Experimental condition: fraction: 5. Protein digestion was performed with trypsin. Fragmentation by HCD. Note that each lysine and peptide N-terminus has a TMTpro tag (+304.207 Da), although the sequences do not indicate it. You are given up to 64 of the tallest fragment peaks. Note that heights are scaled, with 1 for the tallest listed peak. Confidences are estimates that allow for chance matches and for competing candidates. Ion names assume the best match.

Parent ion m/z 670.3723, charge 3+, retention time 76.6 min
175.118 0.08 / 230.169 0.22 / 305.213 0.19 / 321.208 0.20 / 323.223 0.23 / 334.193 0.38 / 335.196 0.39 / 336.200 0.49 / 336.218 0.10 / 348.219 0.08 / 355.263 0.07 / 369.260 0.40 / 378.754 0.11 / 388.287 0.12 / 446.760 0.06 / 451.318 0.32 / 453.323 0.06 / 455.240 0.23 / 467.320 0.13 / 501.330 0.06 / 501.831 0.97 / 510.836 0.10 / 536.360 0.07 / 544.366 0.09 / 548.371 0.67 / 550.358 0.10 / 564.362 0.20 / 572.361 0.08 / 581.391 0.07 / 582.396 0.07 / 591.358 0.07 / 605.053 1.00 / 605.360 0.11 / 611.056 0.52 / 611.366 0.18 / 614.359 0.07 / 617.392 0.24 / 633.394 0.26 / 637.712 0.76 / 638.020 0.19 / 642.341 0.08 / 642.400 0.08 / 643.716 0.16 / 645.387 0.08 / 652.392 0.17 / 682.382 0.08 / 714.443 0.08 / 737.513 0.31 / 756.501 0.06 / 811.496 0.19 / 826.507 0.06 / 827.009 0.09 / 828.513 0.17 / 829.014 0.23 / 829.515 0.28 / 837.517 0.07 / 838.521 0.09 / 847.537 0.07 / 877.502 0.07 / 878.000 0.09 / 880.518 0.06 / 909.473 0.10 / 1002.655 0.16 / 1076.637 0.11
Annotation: tag ion = 305.213, b1(2+) = 369.260, y1 = 451.318, y5(2+) = 455.240, b3(2+) = 467.320, b4-H3PO4(2+) = 501.831, y2 = 548.371, b5-H3PO4(2+) = 550.358, y3-H3PO4 = 617.392, parent-H3PO4(3+) = 637.712, b7-H3PO4(2+) = 682.382, y4-H3PO4 = 714.443, b1 = 737.513, y5-H3PO4 = 811.496, y5 = 909.473, b4-H3PO4 = 1002.655
Matches:
1. KPVS(+79.97)PPS(+79.97)PK - 0.99
Error: -1.5 ppm
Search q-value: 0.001
Precursor neutral mass: 2008.095 Da
Residues whose order the peaks leave open: P2-V3, P5-S7